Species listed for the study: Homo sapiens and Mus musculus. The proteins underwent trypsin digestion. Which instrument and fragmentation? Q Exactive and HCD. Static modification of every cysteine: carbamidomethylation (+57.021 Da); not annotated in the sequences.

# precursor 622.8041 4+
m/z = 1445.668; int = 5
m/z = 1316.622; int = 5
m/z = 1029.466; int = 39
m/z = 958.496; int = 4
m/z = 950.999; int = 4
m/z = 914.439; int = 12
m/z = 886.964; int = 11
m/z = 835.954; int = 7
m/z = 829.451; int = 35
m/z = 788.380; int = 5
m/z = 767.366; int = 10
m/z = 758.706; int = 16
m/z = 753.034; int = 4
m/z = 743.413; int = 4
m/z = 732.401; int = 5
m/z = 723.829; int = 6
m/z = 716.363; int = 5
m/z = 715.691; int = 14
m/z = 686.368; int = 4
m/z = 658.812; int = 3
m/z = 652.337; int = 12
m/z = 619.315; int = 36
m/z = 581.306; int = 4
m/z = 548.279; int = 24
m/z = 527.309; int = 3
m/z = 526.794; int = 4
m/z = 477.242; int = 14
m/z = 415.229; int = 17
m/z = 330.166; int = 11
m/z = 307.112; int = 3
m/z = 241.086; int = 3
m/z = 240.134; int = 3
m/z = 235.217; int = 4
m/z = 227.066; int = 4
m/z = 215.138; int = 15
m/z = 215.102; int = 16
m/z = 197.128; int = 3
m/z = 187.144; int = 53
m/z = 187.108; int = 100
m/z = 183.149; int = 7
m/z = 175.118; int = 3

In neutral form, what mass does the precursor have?
2487.187 Da, the result of (m/z minus 1.00728) times 4.

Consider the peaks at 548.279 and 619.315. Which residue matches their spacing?
The gap equals 71.036 and corresponds to alanine (A), which has a residue mass of 71.037.

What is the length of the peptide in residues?
Residue count: 21.

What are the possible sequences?
DVEDEETWIREKEPIAASTNR
Estimated confidence: 0.99

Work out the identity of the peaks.
y_1 +R 175.118, y_4 +STN 477.242, y_5 +A 548.279, y_6 +A 619.315, y_7 +I 732.401, y_8 +P 829.451, y_8(2+) 415.229, y_9 +E 958.496, y_12(2+) +REK 686.368, y_14(2+) +WI 835.954, y_16(2+) +ET 950.999, y_18(3+) +DE 715.691, y_19(3+) +E 758.706, b_2 +DV 215.102, a_2 187.108

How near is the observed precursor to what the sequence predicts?
Calculated m/z: 622.8042; error: -0.2 ppm.

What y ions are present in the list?
y1, y4, y5, y6, y7, y8, y9, y12, y14, y16, y18 and y19.

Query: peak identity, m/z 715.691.
m/z 715.691 is assigned as y_18(3+), that is, the last 18 residues (DEETWIREKEPIAASTNR), charge 3+.